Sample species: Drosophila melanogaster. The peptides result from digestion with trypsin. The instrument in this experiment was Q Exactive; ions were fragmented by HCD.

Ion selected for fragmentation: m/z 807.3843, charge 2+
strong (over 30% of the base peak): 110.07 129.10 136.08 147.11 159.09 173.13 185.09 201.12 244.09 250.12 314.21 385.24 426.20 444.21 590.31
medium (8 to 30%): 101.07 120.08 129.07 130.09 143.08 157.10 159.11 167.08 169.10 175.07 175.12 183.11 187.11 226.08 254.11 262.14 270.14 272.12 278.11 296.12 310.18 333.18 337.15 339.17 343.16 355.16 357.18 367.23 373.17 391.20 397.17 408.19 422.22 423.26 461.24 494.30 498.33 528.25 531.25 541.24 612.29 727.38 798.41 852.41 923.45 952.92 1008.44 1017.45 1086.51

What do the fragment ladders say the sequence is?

The neutral mass calculated from the precursor m/z 807.3843 and charge 2+ is 1612.754 Da.

For the y series, read from the C-terminus and start from water plus a proton (19.018):
y1 147.11: +128.09 = K
y2 262.14: +115.03 = D
y3 333.18: +71.04 = A
y4 461.24: +128.06 = Q
y 852.41: +391.17 = a stretch that the mass alone does not identify
y 923.45: +71.04 = A
y 1086.51: +163.06 = Y
End of the y ladder to MH+: 527.25 = a stretch that the mass alone does not identify

Reading from the N-terminal end, the b series starts at a proton (1.007):
b2 278.11: +277.10 = maybe N + Y; order not shown
b3 391.20: +113.09 = L/I
b4 528.25: +137.05 = H

From these steps alone: {277.10}LHYA{391.17}QADK. I and L are not distinguished.

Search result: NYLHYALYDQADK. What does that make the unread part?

The gap of 277.10 is NY, calculated 277.106.
The gap of 391.17 is LYD, calculated 391.174.
Calculated mass 1612.752 Da; observed 1612.754 Da.

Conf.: 99%
Annotated peaks: 110.07: immonium H | 129.10: y1-H2O | 250.12: a2 | 136.08: immonium Y | 147.11: y1 | 444.21: y4-NH3 | 278.11: b2 | 1086.51: y9 | 923.45: y8 | 130.09: y1-NH3 | 373.17: b6-NH3 2+ | 333.18: y3 | 262.14: y2 | 391.20: b3 | 461.24: y4 | 101.07: immonium Q | 528.25: b4 | 612.29: y10 2+ | 852.41: y7